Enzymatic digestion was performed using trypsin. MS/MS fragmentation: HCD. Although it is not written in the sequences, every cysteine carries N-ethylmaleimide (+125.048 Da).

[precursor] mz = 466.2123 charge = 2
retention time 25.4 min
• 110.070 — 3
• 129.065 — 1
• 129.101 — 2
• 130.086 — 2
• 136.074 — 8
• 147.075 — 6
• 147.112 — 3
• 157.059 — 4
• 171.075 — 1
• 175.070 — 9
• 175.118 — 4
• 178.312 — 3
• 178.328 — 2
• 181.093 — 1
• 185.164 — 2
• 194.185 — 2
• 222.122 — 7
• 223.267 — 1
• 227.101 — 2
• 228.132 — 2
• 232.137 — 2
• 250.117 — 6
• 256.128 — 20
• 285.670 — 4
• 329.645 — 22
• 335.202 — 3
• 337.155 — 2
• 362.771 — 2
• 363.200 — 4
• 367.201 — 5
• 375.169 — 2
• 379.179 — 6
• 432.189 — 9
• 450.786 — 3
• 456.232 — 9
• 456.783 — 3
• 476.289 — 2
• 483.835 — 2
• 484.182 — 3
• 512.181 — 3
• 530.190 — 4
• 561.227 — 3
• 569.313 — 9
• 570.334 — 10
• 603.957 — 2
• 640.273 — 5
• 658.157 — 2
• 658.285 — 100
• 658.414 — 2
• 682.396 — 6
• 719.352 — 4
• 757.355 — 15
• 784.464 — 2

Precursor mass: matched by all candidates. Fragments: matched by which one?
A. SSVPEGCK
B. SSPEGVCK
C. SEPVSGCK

A
The number of matched b and y ions is 9 for A, 5 for B and 3 for C.

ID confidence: 99%
Fragment matches: 147.11 [y(1)], 375.17 [y(2)], 432.19 [y(3)], 561.23 [y(4)], 658.29 [y(5)], 329.65 [y(5)^2], 757.36 [y(6)], 379.18 [y(6)^2], 175.07 [b(2)], 129.10 [y(1)-H2O], 130.09 [y(1)-NH3], 640.27 [y(5)-H2O], 157.06 [b(2)-H2O], 256.13 [b(3)-H2O], 147.08 [a(2)], 227.10 [internal-PE], 512.18 [internal-PEGC]